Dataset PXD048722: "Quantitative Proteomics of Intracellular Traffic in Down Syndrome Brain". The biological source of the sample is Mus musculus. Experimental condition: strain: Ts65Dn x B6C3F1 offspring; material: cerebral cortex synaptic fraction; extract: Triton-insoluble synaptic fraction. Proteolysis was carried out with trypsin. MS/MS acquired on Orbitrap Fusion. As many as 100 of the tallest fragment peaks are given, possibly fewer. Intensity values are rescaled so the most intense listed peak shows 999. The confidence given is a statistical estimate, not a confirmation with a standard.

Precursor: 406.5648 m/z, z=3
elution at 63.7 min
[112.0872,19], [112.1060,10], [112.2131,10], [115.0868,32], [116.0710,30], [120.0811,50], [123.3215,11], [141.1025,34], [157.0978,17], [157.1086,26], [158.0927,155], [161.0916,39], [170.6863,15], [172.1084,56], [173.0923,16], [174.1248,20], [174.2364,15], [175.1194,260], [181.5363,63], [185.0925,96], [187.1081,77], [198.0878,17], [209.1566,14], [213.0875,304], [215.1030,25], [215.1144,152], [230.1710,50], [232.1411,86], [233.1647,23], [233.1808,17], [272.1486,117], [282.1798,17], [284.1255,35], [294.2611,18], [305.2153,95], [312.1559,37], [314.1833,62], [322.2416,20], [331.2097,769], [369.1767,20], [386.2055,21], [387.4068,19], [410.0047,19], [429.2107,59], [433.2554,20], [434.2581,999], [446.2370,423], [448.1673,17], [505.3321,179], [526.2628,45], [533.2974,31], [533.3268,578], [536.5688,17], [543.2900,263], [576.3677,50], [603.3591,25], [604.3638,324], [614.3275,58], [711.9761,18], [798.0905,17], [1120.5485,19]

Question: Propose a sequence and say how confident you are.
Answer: [TMTpro]-EVAAPDVGR, firm, 99%

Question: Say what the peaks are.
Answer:
y1 175.1194
y2 232.1411
y3 331.2097
y4 446.2370
y5 543.2900
y5++ 272.1486
y6 614.3275
b1 434.2581
b2 533.3268
b3 604.3638
y1-H2O 157.1086
y1-NH3 158.0927
y2-NH3 215.1144
y3-NH3 314.1833
y4-NH3 429.2107
y5-NH3 526.2628
a2 505.3321
a3 576.3677
internal VG 157.0978
internal PD-CO 185.0925
internal DV-CO 187.1081
internal PD 213.0875
internal DV 215.1030
internal APD 284.1255
internal PDV 312.1559
internal PDVG 369.1767
Imm-R-NH3 112.0872
tag ion 305.2153